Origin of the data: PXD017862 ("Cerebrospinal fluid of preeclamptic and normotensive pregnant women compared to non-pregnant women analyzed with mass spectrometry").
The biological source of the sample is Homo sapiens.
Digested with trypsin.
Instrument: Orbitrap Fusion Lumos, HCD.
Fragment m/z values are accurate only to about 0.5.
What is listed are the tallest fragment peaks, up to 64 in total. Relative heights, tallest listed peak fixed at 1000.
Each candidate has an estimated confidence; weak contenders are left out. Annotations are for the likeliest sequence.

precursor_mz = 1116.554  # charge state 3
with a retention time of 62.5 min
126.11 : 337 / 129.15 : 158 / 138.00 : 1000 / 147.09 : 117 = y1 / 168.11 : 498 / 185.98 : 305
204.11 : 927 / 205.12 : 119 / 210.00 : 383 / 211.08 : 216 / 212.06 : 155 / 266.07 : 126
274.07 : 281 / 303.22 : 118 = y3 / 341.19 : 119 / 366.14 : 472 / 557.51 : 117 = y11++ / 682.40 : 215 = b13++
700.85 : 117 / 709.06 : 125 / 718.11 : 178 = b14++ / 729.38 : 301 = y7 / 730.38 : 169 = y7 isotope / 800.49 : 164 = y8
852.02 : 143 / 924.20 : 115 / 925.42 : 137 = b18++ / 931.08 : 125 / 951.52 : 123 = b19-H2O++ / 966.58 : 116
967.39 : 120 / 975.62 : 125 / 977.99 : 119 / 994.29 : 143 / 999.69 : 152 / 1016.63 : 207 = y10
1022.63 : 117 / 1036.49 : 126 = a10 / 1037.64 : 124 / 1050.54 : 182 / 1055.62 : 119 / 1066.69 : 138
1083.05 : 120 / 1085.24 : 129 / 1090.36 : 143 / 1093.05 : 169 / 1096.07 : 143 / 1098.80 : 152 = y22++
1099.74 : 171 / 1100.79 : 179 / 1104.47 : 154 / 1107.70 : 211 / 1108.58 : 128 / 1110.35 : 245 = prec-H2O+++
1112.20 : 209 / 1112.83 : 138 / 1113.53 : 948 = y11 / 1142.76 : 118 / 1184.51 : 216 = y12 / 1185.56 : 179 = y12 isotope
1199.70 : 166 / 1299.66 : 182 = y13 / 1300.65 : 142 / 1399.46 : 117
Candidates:
1) AFNNKGDGPYSLVAVIN(+0.98)SAQDAPSEAPTEVGVK at M+1 (confidence 0.70)
2) AFNNKGDGPYSLVAVINSAQ(+0.98)DAPSEAPTEVGVK at M+1 (confidence 0.20)
Observed mass: 3346.640 Da (M+1 peak)